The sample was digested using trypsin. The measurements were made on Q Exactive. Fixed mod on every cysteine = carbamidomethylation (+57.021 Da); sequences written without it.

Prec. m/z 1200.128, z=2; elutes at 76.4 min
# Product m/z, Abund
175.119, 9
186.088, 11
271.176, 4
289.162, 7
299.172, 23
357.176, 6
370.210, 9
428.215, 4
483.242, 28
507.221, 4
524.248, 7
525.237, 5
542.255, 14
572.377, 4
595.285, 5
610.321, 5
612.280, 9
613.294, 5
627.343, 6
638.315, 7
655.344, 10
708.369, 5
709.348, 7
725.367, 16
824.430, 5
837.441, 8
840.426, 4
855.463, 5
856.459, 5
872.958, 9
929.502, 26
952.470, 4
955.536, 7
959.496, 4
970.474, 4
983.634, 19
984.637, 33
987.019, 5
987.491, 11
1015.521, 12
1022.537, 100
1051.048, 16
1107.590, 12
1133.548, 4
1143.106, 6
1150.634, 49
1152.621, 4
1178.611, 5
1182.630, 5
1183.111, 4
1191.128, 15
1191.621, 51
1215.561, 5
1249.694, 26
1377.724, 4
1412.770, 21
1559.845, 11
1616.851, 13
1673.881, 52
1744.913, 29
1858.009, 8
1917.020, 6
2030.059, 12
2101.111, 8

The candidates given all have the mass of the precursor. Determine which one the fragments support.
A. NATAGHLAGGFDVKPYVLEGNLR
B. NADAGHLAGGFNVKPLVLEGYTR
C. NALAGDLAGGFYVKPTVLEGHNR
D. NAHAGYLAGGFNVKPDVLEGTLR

Option C, NALAGDLAGGFYVKPTVLEGHNR. b and y ions matched in the spectrum: 4 for A, 6 for B, 34 for C and 4 for D.

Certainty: confident, 99%
Ions assigned: 175.119 y1 | 289.162 y2 | 483.242 y4 | 612.280 y5 | 725.367 y6 | 824.430 y7 | 1022.537 y9 | 1150.634 y10 | 1249.694 y11 | 1412.770 y12 | 1559.845 y13 | 1616.851 y14 | 1673.881 y15 | 837.441 y15^2 | 1744.913 y16 | 872.958 y16^2 | 1858.009 y17 | 929.502 y17^2 | 987.019 y18^2 | 2030.059 y19 | 1015.521 y19^2 | 2101.111 y20 | 1051.048 y20^2 | 1107.590 y21^2 | 1143.106 y22^2 | 186.088 b2 | 299.172 b3 | 370.210 b4 | 542.255 b6 | 655.344 b7 | 840.426 b10 | 987.491 b11 | 1377.724 b14 | 1917.020 b19 | 524.248 b6-18 | 525.237 b6-17 | 638.315 b7-17 | 708.369 b8-18 | 709.348 b8-17 | 970.474 b11-17 | 271.176 a3 | 627.343 a7 | 959.496 a11 | 1191.128 p-18^2 | 1191.621 p-17^2 | 357.176 int LAGD